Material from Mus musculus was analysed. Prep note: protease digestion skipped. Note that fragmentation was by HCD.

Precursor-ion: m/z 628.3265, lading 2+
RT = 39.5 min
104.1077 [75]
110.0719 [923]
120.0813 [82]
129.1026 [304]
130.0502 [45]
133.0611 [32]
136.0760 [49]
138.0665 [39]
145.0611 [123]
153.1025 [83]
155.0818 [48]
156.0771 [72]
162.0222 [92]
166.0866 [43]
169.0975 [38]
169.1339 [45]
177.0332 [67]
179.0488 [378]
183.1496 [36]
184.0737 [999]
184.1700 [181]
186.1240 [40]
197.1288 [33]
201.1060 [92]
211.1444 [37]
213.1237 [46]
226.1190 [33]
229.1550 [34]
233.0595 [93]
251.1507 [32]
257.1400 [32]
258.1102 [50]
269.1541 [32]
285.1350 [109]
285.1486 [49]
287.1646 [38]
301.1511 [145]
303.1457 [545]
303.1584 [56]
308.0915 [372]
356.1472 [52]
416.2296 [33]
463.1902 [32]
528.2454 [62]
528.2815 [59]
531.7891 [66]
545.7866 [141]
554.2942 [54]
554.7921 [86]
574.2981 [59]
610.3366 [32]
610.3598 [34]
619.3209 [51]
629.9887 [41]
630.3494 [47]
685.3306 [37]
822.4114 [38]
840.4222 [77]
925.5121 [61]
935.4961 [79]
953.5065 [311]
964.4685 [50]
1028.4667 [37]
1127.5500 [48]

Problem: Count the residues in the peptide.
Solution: 12 residues long.

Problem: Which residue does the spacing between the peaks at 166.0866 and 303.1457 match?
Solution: Gap of 137.0591 observed, consistent with residue mass 137.0589 for histidine (H).

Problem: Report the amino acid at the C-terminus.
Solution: The residue is phenylalanine (F).

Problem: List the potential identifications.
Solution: KGDGPVQGTIHF (99%)

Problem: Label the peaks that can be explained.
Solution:
| m/z | ion |
|---|---|
| 110.0719 | immonium H |
| 120.0813 | immonium F |
| 166.0866 | y1 |
| 169.0975 | b2-NH3 |
| 186.1240 | b2 |
| 285.1350 | y2-H2O |
| 301.1511 | b3 |
| 303.1457 | y2 |
| 416.2296 | y3 |
| 545.7866 | b11^2 |
| 554.2942 | b6 |
| 574.2981 | y5 |
| 619.3209 | parent-H2O^2 |
| 685.3306 | y6-NH3 |
| 822.4114 | b9-H2O |
| 840.4222 | b9 |
| 925.5121 | a10 |
| 935.4961 | b10-H2O |
| 953.5065 | b10 |
| 1127.5500 | y11 |

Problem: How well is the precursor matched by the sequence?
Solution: Theoretical m/z 628.3251; mass error +2.2 ppm.

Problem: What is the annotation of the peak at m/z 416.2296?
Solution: For m/z 416.2296, the assignment is y3: the last 3 residues (IHF), charge 1+.